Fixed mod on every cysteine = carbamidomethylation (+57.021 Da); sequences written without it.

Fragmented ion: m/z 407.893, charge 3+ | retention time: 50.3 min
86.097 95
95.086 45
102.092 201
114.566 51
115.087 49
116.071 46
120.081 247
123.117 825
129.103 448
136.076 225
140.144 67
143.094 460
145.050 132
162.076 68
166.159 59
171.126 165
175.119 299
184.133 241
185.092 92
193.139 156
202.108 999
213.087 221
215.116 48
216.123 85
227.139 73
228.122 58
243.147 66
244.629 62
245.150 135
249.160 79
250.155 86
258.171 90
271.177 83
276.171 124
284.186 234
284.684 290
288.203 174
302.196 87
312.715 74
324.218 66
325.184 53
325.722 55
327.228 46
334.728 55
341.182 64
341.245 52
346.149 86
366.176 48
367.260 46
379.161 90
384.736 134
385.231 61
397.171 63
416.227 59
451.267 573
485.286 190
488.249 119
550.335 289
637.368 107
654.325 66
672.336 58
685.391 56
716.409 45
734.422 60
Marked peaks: 175.119 (y1 +R) | 288.203 (y2 +L) | 451.267 (y3 +Y) | 550.335 (y4 +V) | 637.368 (y5 +S) | 734.422 (y6 +P) | 276.171 (b2 +FK) | 488.249 (b4 +PD) | 244.629 (b4(2+)) | 672.336 (b6 +PS) | 271.177 (y2-NH3) | 716.409 (y6-H2O) | 416.227 (y7-H2O(2+)) | 654.325 (b6-H2O) | 341.182 (internal-KPD) | 397.171 (internal-PDPS) | 86.097 (imm. L/I) | 120.081 (imm. F) | 136.076 (imm. Y)
Interpretation: FKPDPSVYLR
Est. probability: 99%
Other possibilities: none
Source protein: Haloacid dehalogenase-like hydrolase (Esi_0080_0016, D7G792)

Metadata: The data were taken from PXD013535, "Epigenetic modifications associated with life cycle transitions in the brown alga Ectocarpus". The specimen is from Ectocarpus siliculosus. Experimental condition: strain: Ec32; material: histones from isolated nuclei; extract: acid-extracted histones, SDS-PAGE gel band, protease digest. The peptides come from proteins digested with trypsin. Acquisition details: instrument Q Exactive HF-X, fragmentation HCD.